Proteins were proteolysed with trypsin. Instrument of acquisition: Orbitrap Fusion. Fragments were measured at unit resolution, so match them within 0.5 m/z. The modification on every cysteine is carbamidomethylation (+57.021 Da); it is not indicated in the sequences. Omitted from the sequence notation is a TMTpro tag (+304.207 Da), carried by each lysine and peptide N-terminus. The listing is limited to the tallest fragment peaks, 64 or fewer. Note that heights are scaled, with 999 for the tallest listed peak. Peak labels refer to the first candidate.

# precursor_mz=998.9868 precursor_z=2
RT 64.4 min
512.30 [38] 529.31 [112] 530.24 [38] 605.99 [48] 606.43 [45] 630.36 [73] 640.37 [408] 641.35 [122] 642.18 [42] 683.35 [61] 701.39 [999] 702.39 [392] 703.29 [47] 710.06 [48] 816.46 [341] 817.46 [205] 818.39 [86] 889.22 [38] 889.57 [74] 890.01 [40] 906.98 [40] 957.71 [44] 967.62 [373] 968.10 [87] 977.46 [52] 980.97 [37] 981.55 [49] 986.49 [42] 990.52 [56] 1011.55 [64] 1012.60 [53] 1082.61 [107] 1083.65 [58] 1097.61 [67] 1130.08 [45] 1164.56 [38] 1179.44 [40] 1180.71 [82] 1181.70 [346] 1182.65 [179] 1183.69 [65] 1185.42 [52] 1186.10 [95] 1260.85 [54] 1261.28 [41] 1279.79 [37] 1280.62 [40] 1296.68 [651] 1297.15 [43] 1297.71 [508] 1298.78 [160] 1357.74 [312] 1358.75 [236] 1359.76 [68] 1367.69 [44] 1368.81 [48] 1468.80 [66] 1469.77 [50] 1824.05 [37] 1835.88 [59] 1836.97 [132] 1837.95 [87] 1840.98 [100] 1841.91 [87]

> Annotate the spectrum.
529.31 y4 | 630.36 y5 | 701.39 y6 | 816.46 y7 | 986.49 y9 | 1357.74 y12 | 640.37 b3 | 1011.55 b6 | 1082.61 b7 | 1181.70 b8 | 1296.68 b9 | 1367.69 b10 | 1468.80 b11 | 512.30 y4-NH3 | 683.35 y6-H2O | 1097.61 y10-NH3 | 1164.56 b8-NH3 | 1279.79 b9-NH3 | 530.24 y4 13C | 641.35 b3 13C | 702.39 y6 13C | 817.46 y7 13C | 1012.60 b6 13C | 1083.65 b7 13C | 1182.65 b8 13C | 1358.75 y12 13C | 1469.77 b11 13C

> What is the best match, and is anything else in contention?
GYDGWQAVDATPQER
Probability correct: 99%

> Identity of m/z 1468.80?
The annotation at m/z 1468.80 is b11, which stands for the first 11 residues (GYDGWQAVDAT), charge 1+.

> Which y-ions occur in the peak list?
y4, y5, y6, y7, y9 and y12.